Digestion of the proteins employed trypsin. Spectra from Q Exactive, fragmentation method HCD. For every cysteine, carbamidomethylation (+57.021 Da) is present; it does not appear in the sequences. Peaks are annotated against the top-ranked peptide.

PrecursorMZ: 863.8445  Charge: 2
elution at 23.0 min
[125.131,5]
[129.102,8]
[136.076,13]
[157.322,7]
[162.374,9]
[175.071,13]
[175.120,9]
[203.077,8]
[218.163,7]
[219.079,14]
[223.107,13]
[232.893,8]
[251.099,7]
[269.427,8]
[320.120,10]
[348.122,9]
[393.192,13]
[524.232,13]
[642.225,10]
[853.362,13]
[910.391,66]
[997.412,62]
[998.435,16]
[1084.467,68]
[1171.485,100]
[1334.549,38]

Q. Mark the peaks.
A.
- y1 +R, 175.120
- y3 +SM, 393.192
- y4 +M, 524.232
- y9, 853.362
- y10 +G, 910.391
- y11 +S, 997.412
- y12 +S, 1084.467
- y13 +S, 1171.485
- y14 +Y, 1334.549
- b2 +SS, 175.071
- SM internal, 219.079
- Imm-Y, 136.076

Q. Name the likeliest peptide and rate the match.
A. SSMSYSSSGGGGGTMSMR
Estimated probability: 0.99

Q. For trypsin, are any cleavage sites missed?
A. The peptide contains none.

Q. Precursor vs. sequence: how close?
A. The expected m/z is 863.8451, making the error -0.7 ppm.

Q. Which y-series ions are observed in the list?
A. y1, y3, y4, y9, y10, y11, y12, y13 and y14.